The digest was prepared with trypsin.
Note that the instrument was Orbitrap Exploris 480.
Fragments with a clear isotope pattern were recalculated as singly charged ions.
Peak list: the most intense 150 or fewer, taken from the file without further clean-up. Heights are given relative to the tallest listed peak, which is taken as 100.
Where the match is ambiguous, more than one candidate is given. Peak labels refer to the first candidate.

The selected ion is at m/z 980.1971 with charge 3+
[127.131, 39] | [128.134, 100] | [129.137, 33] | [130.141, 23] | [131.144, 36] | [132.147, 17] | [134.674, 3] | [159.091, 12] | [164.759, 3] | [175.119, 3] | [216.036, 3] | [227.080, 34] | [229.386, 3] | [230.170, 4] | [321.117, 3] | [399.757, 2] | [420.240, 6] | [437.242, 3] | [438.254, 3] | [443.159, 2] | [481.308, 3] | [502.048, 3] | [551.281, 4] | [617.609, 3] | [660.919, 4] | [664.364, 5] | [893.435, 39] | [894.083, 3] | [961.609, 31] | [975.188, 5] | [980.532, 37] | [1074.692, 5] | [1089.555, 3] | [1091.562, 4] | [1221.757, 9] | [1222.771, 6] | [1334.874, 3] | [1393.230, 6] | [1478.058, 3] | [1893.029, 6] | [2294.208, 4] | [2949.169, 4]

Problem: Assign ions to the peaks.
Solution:
y1: 175.119
y6: 961.609
y6++: 481.308
y7: 1074.692
y8: 1221.757
y9++: 660.919
b1: 420.240
b2: 551.281
b3: 664.364
b5: 893.435
b7: 1089.555
imm. W: 159.091
tag reporter: 127.131
tag reporter: 128.134
tag reporter: 129.137
tag reporter: 130.141
tag reporter: 131.144
tag reporter: 132.147

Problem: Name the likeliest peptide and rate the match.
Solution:
- (tmtpro)-DMINDPVWNNDVFLPTVGK(tmtpro)R: 99%

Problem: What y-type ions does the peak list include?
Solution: y1, y6, y7, y8 and y9.

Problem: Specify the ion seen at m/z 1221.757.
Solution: Peak m/z 1221.757 -> y8: the last 8 residues (FLPTVGKR), charge 1+.

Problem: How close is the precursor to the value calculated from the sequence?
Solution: The computed m/z is 980.1962; the error is therefore +0.9 ppm.